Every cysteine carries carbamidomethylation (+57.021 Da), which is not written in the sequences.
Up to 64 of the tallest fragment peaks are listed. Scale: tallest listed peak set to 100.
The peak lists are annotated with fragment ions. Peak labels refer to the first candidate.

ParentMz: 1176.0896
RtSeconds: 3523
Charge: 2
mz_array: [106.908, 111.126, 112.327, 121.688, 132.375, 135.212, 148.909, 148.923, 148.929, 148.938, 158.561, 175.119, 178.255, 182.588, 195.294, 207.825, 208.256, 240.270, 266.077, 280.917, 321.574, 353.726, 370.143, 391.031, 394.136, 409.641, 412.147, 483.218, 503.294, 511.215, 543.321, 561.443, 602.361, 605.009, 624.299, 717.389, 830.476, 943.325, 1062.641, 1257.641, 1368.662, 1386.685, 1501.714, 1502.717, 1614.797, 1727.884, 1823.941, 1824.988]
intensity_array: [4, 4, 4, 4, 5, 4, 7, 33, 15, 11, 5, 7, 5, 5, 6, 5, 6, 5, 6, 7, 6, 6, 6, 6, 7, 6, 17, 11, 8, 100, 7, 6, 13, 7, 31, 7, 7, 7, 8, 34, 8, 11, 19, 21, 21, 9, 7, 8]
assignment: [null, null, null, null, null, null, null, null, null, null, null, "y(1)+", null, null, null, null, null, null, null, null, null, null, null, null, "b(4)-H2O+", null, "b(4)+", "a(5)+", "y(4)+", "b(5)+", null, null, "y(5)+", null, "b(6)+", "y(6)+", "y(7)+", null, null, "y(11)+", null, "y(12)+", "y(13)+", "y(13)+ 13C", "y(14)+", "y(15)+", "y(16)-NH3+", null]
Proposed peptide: [Gln->pyro-Glu]-QEGNVLLLDEPTNDIDVNTLR - 99%
Monoisotopic mass: 2350.1652 Da
Error: -0.2 ppm
Explained intensity: 60%
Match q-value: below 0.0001
Protein match: Energy-dependent translational throttle protein EttA (ettA, A0A246EX97)
Residues: 472-492
Protein's organism: Prevotella intermedia
Residues whose order the peaks leave open: Q1-N4, P11-D14, N18-L20

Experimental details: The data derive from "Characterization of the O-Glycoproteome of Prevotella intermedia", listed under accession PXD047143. The material is from Prevotella intermedia ATCC 25611 = DSM 20706. Prevotella intermedia was fractionated into membrane, soluble, detergent-extracted inner membrane and outer membrane vesicle samples to characterise its O-glycoproteome. Some membrane and vesicle samples were partially deglycosylated with trifluoromethanesulfonic acid. Proteins were separated by SDS-PAGE into 12 gel segments, digested and analysed by LC-MS/MS. Cells lysed and fractionated; SDS-PAGE into 12 gel segments, in-gel trypsin digestion; Dionex UHPLC with Orbitrap Fusion Lumos, FAIMS, HCD/CID/ETD/EThcD. Conditions of this sample: strain: ATCC 25611. The proteins underwent trypsin digestion. Mass spectrometer: Orbitrap Fusion Lumos.